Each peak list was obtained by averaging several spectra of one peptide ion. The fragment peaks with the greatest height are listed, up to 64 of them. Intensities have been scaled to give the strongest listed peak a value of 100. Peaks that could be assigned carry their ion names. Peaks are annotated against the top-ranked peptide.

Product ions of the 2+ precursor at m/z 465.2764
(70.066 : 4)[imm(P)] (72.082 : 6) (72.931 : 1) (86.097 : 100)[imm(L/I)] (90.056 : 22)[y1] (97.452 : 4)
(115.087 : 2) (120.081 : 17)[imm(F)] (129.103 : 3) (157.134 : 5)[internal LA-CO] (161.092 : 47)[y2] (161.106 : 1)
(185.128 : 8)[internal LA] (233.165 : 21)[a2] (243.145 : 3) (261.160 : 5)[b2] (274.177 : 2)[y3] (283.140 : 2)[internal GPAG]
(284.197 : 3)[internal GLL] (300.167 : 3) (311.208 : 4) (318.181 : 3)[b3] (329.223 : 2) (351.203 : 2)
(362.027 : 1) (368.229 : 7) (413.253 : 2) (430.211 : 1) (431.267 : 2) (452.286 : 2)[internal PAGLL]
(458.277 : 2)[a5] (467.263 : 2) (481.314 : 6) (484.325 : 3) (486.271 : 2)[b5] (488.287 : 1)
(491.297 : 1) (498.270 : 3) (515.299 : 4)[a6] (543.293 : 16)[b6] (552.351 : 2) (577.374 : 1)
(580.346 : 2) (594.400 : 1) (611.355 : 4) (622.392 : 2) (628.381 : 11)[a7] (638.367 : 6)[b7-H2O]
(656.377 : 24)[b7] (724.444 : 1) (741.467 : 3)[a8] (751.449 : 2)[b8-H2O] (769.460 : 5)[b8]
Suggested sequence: FIGPAGLLAA (confidence 0.99)
PTMs: none
Elemental formula: C45H72N10O11
Calculated monoisotopic mass: 928.5382 Da
Protein match: Succinate dehydrogenase iron-sulfur subunit (sdhB, P07014)
Residues: 169-178
Protein's organism: Escherichia coli

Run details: Sample source (organism): Escherichia coli. Fragmentation: HCD.